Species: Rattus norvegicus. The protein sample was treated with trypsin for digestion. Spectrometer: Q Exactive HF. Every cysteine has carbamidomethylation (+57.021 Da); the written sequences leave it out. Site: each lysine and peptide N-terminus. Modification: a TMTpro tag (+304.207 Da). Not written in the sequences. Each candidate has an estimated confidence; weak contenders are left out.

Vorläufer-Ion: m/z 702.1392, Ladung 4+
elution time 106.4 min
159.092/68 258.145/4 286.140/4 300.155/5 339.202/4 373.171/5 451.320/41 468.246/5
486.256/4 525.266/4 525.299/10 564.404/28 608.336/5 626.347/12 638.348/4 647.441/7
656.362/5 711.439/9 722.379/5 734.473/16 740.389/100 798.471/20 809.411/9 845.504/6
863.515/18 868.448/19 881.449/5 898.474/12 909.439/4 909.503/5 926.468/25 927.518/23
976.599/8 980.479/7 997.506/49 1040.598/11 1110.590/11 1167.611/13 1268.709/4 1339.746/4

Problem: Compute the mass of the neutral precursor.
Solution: Neutral mass = 4 × (m/z − 1.00728) = 2804.528 Da.

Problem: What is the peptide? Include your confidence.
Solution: GYTNWAIGLSVADLIESM(ox)LK
Est. probability: 99%

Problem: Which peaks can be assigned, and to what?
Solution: 740.389 -> b4 | 159.092 -> imm. W | 997.506 -> b6 | 451.320 -> y1 | 564.404 -> y2 | 926.468 -> b5 | 927.518 -> y5 | 798.471 -> y4 | 863.515 -> y5-CH4SO | 734.473 -> y4-CH4SO | 1167.611 -> b8 | 898.474 -> a5 | 626.347 -> b3 | 1110.590 -> b7 | 1040.598 -> y6 | 525.299 -> b2 | 711.439 -> y3 | 976.599 -> y6-CH4SO | 980.479 -> b6-NH3 | 647.441 -> y3-CH4SO | 300.155 -> int ADL | 909.503 -> y5-H2O | 373.171 -> int SVAD | 608.336 -> b3-H2O | 722.379 -> b4-H2O | 258.145 -> int GLS | 286.140 -> int VAD | 1268.709 -> y8 | 1339.746 -> y9 | 909.439 -> b5-NH3

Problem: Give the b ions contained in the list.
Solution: b2, b3, b4, b5, b6, b7 and b8.

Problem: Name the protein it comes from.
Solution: L-lactate dehydrogenase B chain (Ldhb, P42123), residues 247 to 266.

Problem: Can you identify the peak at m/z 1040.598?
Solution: m/z 1040.598 represents y6, namely the last 6 residues (IESMLK), charge 1+.

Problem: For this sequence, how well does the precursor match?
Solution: Error in ppm: -0.1 (calculated m/z 702.1393).